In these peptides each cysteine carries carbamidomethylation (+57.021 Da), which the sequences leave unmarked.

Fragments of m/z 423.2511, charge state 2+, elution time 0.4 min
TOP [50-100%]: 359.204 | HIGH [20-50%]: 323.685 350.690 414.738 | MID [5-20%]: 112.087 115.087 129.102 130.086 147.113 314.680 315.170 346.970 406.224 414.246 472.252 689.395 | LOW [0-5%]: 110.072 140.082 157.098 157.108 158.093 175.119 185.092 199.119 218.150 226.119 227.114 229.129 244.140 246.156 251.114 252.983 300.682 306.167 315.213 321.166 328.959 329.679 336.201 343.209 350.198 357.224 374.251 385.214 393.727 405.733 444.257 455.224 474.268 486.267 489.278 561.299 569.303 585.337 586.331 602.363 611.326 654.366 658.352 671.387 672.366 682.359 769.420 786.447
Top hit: RSVERAK
Estimated probability: 99%
Alternative assignments: none
Formula: C34H64N14O11
Calculated mass: 844.4879 Da
Mass error: -0.3 ppm
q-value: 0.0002
Precursor neutral mass: 844.488 Da
Peak identities: 112.09 (imm(R-NH3)); 129.10 (y1-H2O); 130.09 (y1-NH3); 147.11 (y1); 218.15 (y2); 227.11 (b2-NH3); 244.14 (b2); 306.17 (b5-NH3 2+); 314.68 (b5 2+); 315.21 (a3); 343.21 (b3); 350.20 (b6 2+); 357.22 (y3-NH3); 374.25 (y3); 414.25 (precursor-H2O 2+); 414.74 (precursor-NH3 2+); 444.26 (a4); 455.22 (b4-NH3); 472.25 (b4); 486.27 (y4-NH3); 585.34 (y5-NH3); 602.36 (y5); 611.33 (b5-NH3); 671.39 (y6-H2O); 672.37 (y6-NH3); 682.36 (b6-NH3); 689.40 (y6)

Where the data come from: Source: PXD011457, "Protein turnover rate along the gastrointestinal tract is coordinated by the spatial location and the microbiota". The biological source of the sample is Mus musculus. Recorded for this sample: fraction: SAX fraction pH 11. For digestion, trypsin was used. Peptides were fragmented with HCD.